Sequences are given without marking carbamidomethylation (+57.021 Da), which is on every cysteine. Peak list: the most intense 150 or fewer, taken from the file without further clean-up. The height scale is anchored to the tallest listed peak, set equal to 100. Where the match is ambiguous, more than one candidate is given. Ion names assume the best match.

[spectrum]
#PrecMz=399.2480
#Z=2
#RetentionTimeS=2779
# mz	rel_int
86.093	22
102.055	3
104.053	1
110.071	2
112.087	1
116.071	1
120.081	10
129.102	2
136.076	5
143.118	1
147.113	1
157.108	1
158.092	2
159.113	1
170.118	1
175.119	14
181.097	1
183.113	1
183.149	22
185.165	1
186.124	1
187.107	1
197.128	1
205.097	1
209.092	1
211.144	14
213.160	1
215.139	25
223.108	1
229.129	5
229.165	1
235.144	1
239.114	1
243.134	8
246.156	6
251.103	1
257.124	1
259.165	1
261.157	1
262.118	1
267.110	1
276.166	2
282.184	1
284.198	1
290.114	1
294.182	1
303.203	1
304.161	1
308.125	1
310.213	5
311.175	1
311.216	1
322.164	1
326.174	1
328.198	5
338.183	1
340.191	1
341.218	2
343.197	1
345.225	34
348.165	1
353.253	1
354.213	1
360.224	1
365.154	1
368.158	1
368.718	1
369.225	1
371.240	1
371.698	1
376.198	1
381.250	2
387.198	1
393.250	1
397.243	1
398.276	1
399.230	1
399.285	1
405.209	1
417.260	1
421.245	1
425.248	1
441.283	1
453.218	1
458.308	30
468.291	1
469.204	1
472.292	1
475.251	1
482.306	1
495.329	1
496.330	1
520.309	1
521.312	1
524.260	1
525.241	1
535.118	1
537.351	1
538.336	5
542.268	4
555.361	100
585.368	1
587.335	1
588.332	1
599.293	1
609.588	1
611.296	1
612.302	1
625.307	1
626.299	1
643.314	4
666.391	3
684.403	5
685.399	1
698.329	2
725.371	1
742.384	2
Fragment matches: 175.12 -> y1 +R, 246.16 -> y2 +A, 345.23 -> y3 +V, 458.31 -> y4 +I, 555.36 -> y5 +P, 684.40 -> y6 +E, 243.13 -> b2 +IE, 340.19 -> b3 +P, 157.11 -> y1-H2O, 158.09 -> y1-NH3, 229.13 -> y2-NH3, 328.20 -> y3-NH3, 441.28 -> y4-NH3, 538.34 -> y5-NH3, 666.39 -> y6-H2O, 215.14 -> a2, 183.15 -> int PI-CO, 185.17 -> int IV-CO, 211.14 -> int PI, 213.16 -> int IV, 284.20 -> int IVA, 310.21 -> int PIV, 381.25 -> int PIVA, 102.06 -> E immonium, 112.09 -> R-NH3 immonium, 311.22 -> int PIV isotope
Leading candidate: IEPIVAR
Probability correct: 99%
Could also be: none close
PTMs: none; Formula: C36H64N10O10; Calculated monoisotopic mass: 796.4807 Da; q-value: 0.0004; Observed mass: 796.481 Da; Stretches of unproven order: none

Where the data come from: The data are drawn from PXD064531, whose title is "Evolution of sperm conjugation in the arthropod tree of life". Protease used: trypsin. Acquisition was done on Orbitrap Fusion Lumos.